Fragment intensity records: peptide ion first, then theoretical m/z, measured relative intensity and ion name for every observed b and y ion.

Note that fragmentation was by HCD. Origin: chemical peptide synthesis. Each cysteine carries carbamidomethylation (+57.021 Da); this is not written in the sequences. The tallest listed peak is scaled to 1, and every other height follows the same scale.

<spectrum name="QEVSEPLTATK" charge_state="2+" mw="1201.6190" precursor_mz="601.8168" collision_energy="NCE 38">
<Mz>147.113 248.160 258.108 315.695 319.198 357.177 420.245 533.329 630.382 759.425 846.457 945.525</Mz>
<intensity>0.43 0.30 0.35 0.10 0.25 0.12 0.43 0.06 1.00 0.11 0.40 0.15</intensity>
<assignment>"y1" "y2" "b2" "y6 2+" "y3" "b3" "y4" "y5" "y6" "y7" "y8" "y9"</assignment>
</spectrum>

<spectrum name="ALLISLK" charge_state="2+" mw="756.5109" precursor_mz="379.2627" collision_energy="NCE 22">
<Mz>147.113 185.128 260.197 287.202 298.213 343.744 347.229 411.297 460.313 498.329 573.397 686.481</Mz>
<intensity>0.02 0.33 0.02 0.05 0.05 0.05 0.11 0.01 0.24 0.01 1.00 0.06</intensity>
<assignment>"y1" "b2" "y2" "y5 2+" "b3" "y6 2+" "y3" "b4" "y4" "b5" "y5" "y6"</assignment>
</spectrum>

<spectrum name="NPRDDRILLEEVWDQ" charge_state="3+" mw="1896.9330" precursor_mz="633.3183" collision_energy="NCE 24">
<Mz>147.076 262.103 448.183 483.231 547.309 598.258 611.831 676.352 725.886 818.926 867.443 876.439</Mz>
<intensity>0.44 0.36 0.07 0.02 0.03 0.02 0.06 0.32 0.81 0.82 0.02 1.00</intensity>
<assignment>"y1" "y2" "y3" "b4" "b9 2+" "b5" "b10 2+" "b11 2+" "b12 2+" "b13 2+" "b7" "b14 2+"</assignment>
</spectrum>

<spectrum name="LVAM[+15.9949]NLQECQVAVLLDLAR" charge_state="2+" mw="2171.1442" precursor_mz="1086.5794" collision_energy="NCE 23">
<Mz>175.119 246.156 284.197 359.240 431.232 474.267 545.275 587.351 658.359 700.435 786.418 799.504 870.541 915.460 944.985 969.609 980.503 1075.491 1097.668 1203.550 1257.698 1302.618 1373.655 1386.741 1472.724 1514.800 1585.808 1627.884 1698.892 1741.927</Mz>
<intensity>0.17 0.14 0.03 0.14 0.11 0.44 0.09 0.39 0.27 1.00 0.19 0.33 0.50 0.19 0.17 0.14 0.64 0.09 0.15 0.08 0.27 0.21 0.15 0.27 0.26 0.25 0.07 0.05 0.04 0.03</intensity>
<assignment>"y1" "y2" "b3" "y3" "b4" "y4" "b5" "y5" "b6" "y6" "b7" "y7" "y8" "b8" "y16 2+" "y9" "y17 2+" "b9" "y10" "b10" "y11" "b11" "b12" "y12" "b13" "y13" "b14" "y14" "b15" "y15"</assignment>
</spectrum>

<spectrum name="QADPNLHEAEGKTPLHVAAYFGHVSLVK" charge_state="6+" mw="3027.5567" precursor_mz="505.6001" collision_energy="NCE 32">
<Mz>147.113 200.103 246.181 315.130 341.716 359.265 370.227 443.761 446.297 476.598 525.293 545.366 546.644 560.811 580.326 596.330 645.864 682.425 714.393 739.446 886.515 1049.578 1120.615 1191.652</Mz>
<intensity>1.00 0.09 0.18 0.05 0.19 0.06 0.12 0.17 0.35 0.28 0.33 0.32 0.29 0.29 0.21 0.42 0.24 0.10 0.14 0.24 0.15 0.07 0.04 0.05</intensity>
<assignment>"y1" "b2" "y2" "b3" "y6 2+" "y3" "y7 2+" "y8 2+" "y4" "y13 3+" "y9 2+" "y5" "y15 3+" "y10 2+" "y16 3+" "y11 2+" "y12 2+" "y6" "y13 2+" "y7" "y8" "y9" "y10" "y11"</assignment>
</spectrum>